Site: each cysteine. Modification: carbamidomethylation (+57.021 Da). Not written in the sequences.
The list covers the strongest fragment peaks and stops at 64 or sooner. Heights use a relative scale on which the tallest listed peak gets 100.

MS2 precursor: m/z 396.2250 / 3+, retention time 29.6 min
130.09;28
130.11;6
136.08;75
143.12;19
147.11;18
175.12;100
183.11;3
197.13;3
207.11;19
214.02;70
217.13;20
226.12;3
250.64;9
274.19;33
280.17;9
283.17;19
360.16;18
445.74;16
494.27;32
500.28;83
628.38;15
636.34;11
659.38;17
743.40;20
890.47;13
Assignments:
  175.12 y1 +R
  274.19 y2 +V
  500.28 y4 +PE
  250.64 y4^2
  628.38 y5 +K
  743.40 y6 +D
  890.47 y7 +F
  445.74 y7^2
  494.27 y8^2 +P
  183.11 b2-NH3
  360.16 int. PFD
Assignment: KAPFDKPEVR (confidence 99%)
PTMs: none
Error: +2.2 ppm

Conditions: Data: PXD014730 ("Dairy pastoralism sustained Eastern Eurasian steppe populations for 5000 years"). Sample details: organism: Homo sapiens (ancient); material: dental calculus; extract: demineralized, SP3 protein extraction. Cleaved with trypsin. The mass spectrometer used for acquisition was Q Exactive.